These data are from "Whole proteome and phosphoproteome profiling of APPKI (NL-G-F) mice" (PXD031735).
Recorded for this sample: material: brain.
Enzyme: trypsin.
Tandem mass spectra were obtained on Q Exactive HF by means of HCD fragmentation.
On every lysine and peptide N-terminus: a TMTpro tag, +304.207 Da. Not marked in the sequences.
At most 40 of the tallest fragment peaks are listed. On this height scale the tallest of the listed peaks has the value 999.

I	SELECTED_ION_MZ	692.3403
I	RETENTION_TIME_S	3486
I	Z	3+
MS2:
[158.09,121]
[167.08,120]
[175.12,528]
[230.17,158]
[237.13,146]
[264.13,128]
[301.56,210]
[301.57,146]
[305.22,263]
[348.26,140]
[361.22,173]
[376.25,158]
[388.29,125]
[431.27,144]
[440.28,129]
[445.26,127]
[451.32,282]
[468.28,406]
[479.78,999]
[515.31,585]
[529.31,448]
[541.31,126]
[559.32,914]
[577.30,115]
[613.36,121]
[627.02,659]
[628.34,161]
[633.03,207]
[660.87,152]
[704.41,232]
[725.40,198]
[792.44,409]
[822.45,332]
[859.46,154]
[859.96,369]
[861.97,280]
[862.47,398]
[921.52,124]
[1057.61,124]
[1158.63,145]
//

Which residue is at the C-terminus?
R, arginine.

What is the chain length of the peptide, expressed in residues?
Length: 15 residues.

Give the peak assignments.
m/z 158.09: y1-NH3+
m/z 175.12: y1+
m/z 305.22: cleaved tag
m/z 361.22: b3++
m/z 440.28: a1+
m/z 445.26: b5++
m/z 468.28: b1+
m/z 479.78: b6-H3PO4++
m/z 529.31: b7-H3PO4++
m/z 541.31: y5-H2O+
m/z 559.32: y5+
m/z 628.34: y6-H3PO4+
m/z 704.41: b3-NH3+
m/z 725.40: y7-H3PO4+
m/z 822.45: y8-H3PO4+
m/z 921.52: y9-H3PO4+
m/z 1057.61: b7-H3PO4+

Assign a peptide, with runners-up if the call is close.
  YPRPAS(ph)VPPS(ph)PSLSR | 95%